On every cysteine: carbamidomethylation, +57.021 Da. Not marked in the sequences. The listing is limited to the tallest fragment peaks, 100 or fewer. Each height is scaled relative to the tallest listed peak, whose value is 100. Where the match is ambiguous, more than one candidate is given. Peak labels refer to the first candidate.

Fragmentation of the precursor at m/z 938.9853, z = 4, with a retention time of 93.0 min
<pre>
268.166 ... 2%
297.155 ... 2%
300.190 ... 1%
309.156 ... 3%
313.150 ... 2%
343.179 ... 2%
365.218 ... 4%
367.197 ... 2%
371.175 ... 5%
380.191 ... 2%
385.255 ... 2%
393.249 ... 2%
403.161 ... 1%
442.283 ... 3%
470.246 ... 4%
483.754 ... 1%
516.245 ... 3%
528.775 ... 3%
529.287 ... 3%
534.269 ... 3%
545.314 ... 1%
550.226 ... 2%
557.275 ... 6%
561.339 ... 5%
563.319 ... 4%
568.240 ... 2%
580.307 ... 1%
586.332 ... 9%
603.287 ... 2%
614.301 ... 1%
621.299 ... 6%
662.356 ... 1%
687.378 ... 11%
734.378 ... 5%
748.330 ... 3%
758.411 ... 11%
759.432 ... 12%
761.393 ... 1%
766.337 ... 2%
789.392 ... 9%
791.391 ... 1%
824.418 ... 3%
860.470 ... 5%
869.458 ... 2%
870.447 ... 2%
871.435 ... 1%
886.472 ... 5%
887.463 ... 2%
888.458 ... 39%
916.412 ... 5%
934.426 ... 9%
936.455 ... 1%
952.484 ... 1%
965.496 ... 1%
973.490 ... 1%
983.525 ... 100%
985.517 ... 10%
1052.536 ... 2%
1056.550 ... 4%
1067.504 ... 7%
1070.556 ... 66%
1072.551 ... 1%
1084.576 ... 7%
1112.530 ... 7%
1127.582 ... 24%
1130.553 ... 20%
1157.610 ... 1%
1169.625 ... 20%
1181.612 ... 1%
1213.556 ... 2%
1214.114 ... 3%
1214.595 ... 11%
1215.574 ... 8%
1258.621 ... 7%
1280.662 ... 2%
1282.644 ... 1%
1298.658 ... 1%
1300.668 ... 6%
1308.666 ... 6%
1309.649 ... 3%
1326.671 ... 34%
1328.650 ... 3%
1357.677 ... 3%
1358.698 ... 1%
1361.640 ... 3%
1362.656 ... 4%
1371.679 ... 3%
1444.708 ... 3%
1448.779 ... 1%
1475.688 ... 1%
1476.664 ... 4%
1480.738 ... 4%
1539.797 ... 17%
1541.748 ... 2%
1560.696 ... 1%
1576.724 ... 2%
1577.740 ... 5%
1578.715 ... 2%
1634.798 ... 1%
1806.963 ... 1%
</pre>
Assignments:
ion	m/z
internal APV	268.166
internal PQA	297.155
internal PGPG	309.156
internal PQS	313.150
internal PAPV	365.218
internal PTPA	367.197
internal PAAM	371.175
internal PGPQ	380.191
y(3)	385.255
internal PVPV	393.249
y(4)	442.283
internal PAAMV	470.246
y(10)-NH3++	483.754
internal PGPGPQ	534.269
b(5)-H2O	550.226
internal PAAMVS	557.275
internal PAPVPV	561.339
internal PTPAPV	563.319
b(5)	568.240
internal PQSPAV	580.307
y(6)	586.332
y(7)	687.378
b(7)-H2O	748.330
y(8)	758.411
y(16)-H2O++	761.393
b(7)	766.337
y(9)-NH3	869.458
y(9)	886.472
b(9)-H2O	916.412
b(9)	934.426
y(10)	983.525
y(11)-H2O	1052.536
y(11)	1070.556
b(11)-H2O	1112.530
b(11)	1130.553
y(12)	1169.625
y(26)++	1214.114
y(13)-H2O	1282.644
y(13)	1300.668
b(13)-H2O	1308.666
b(13)	1326.671
y(14)	1371.679
b(15)	1480.738
y(16)	1539.797
b(17)	1634.798
y(19)	1806.963
Peptide matches:
1. FDGFTPTPAPVPVPGPGPQSPAVPAAMVSPQATGSGPIR, probability 99%
Formula: C170H262N44O50S
Precursor mass error: +2.4 ppm
Cleavages seen: 20 of 38
Source protein: EDE1 protein (SMACR_08160, A0A8S8ZCT8)
Protein positions: 107-145

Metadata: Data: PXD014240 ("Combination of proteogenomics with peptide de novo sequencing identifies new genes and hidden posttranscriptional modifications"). In terms of species, the sample is from Sordaria macrospora. Sample details: strain: R19027 (wild type); genotype: wild type; genome: PRJNA391581; material: mycelium; time: 7 days; medium: BMM liquid medium; method: trypsin digestion, pH 8. Digestion protease: trypsin.